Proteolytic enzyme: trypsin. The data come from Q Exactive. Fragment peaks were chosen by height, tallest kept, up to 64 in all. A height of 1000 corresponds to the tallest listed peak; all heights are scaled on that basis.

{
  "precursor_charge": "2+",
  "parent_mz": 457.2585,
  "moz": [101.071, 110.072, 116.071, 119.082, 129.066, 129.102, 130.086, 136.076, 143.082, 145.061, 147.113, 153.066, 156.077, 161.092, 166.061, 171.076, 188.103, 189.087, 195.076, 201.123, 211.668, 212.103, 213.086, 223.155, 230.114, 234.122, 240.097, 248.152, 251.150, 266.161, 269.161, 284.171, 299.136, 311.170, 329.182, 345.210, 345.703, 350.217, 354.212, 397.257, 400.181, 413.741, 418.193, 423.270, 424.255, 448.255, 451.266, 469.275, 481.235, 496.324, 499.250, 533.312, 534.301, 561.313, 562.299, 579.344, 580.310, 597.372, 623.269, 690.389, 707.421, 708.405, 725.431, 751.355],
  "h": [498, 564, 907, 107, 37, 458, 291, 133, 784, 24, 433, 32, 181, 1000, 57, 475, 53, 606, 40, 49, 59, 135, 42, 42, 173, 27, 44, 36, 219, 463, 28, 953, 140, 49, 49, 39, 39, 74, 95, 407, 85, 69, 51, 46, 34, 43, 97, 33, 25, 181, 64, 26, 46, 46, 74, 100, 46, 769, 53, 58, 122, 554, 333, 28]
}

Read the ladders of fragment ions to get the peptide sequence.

Precursor (2+) at m/z 457.2585: neutral mass 912.502 Da.

y-ion series, C-terminus onward, starting at 19.018 (water plus a proton):
y1 147.113: +128.095 = K
y2 284.171: +137.058 = H
y3 397.257: +113.086 = L/I
y4 496.324: +99.067 = V
y5 597.372: +101.048 = T
y6 725.431: +128.059 = Q
From the final y ion to the whole peptide (MH+): 188.08 = tentatively G + M, or S + T, order unknown

b-ion ladder, read starting at the N-terminus, from a single proton (1.007):
b2 189.087: +188.080 = tentatively G + M, or S + T, order unknown
b4 418.193: +229.106 = tentatively Q + T, order unknown

These singly charged ions give only part of the sequence: {188.080}QTVLHK. I and L are not distinguished.

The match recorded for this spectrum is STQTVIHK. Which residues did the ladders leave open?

Gap 188.080 -> ST (188.080)
Calculated mass 912.503 Da; observed 912.502 Da.

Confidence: 0.99
Assignments: 161.092 a2; 284.171 y2; 597.372 y5; 189.087 b2; 110.072 imm(H); 708.405 y6-NH3; 101.071 imm(Q); 171.076 b2-H2O; 266.161 y2-H2O; 129.102 y1-H2O; 147.113 y1; 397.257 y3; 725.431 y6; 130.086 y1-NH3; 251.150 internal IH; 496.324 y4; 230.114 internal TQ; 299.136 b3-H2O; 212.103 internal TQ-H2O; 707.421 y6-H2O; 451.266 internal TVIH; 354.212 y6-H2O++; 400.181 b4-H2O; 350.217 internal VIH; 413.741 y7++; 499.250 b5-H2O; 418.193 b4; 201.123 internal TV; 311.170 internal QTV-H2O; 329.182 internal QTV; 448.255 precursor-H2O++; 223.155 internal IH-CO